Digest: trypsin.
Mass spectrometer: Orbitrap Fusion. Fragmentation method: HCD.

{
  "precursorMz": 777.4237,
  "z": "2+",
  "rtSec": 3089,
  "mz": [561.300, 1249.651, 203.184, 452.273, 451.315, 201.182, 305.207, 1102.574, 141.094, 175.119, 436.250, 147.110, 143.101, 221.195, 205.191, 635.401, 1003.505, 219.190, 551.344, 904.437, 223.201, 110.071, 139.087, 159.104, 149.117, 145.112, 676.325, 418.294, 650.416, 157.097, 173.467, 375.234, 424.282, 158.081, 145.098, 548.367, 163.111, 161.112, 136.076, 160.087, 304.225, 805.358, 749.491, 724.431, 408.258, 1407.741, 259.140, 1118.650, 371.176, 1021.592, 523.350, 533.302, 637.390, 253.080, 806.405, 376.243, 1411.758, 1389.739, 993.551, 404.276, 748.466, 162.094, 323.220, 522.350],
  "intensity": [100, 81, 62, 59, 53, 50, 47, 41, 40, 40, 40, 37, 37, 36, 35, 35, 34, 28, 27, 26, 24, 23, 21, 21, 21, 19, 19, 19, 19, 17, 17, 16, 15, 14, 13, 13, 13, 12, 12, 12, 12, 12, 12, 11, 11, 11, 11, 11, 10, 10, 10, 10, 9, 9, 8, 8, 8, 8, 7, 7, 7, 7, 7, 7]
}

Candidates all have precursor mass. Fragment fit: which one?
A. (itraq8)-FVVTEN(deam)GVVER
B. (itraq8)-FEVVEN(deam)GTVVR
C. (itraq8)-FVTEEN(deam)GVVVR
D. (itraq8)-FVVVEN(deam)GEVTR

Which one? D, (itraq8)-FVVVEN(deam)GEVTR. How many b and y ions match? 7 for A, 3 for B, 5 for C and 13 for D.

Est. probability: 99%
Peak identities:
175.119  y1
259.140  y2-NH3
375.234  y3
424.282  a1
452.273  b1
523.350  a2
551.344  b2
561.300  y5
650.416  b3
676.325  y6
749.491  b4
805.358  y7
904.437  y8
993.551  b6
1003.505  y9
1102.574  y10